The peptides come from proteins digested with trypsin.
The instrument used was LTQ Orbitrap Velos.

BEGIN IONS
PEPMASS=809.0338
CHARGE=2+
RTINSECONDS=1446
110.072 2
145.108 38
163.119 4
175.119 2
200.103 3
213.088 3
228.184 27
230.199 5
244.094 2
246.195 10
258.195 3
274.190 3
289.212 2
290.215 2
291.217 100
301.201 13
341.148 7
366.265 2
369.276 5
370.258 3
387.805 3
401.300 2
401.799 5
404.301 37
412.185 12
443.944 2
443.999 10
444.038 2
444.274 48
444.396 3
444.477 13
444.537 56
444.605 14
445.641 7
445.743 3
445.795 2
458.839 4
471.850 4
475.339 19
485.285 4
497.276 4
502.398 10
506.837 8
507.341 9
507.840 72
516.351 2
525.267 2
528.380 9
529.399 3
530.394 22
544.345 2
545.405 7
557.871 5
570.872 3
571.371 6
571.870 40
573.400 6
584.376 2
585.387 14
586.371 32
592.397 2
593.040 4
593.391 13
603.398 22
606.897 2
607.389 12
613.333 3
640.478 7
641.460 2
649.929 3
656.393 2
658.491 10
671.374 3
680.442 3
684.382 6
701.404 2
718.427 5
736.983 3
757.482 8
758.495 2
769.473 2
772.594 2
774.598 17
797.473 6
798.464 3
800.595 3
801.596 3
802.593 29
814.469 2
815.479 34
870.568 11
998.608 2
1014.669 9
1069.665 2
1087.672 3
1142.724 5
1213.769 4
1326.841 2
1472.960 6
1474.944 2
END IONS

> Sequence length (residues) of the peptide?
9 residues long.

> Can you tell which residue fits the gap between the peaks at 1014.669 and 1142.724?
The gap comes to 128.055. The residue that fits is glutamine (Q), residue mass 128.059.

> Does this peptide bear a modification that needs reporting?
Yes, record an iTRAQ 4-plex tag on the N-terminus, an iTRAQ 4-plex tag on K2, an iTRAQ 4-plex tag on K3 and an iTRAQ 4-plex tag on K9.

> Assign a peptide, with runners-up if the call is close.
(itraq4)-LK(itraq4)K(itraq4)PDQAIK(itraq4) [secure, 99%]

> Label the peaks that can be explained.
291.217,y1
507.840,b5++
571.870,b6++
404.301,y2
815.479,y6
586.371,y4-NH3
802.593,b3
530.394,b2
603.398,y4
475.339,y3
774.598,a3
585.387,y4-H2O
412.185,internal PDQA
607.389,b7++
502.398,a2
1014.669,b5
757.482,internal K(itraq4)K(itraq4)PD
341.148,internal PDQ
545.405,internal K(itraq4)K(itraq4)
797.473,y6-H2O
718.427,y5
230.199,a1
1142.724,b6
1213.769,b7
485.285,internal K(itraq4)PD
680.442,y8++
274.190,y1-NH3
370.258,internal K(itraq4)P
258.195,b1
213.088,internal PD
1087.672,y7
200.103,internal QA
525.267,internal PDQAI
1069.665,y7-H2O
701.404,y5-NH3
544.345,y7++
244.094,internal DQ

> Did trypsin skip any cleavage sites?
1 missed, following K2.

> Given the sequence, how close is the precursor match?
The m/z calculates to 809.0309, so the error is +3.6 ppm.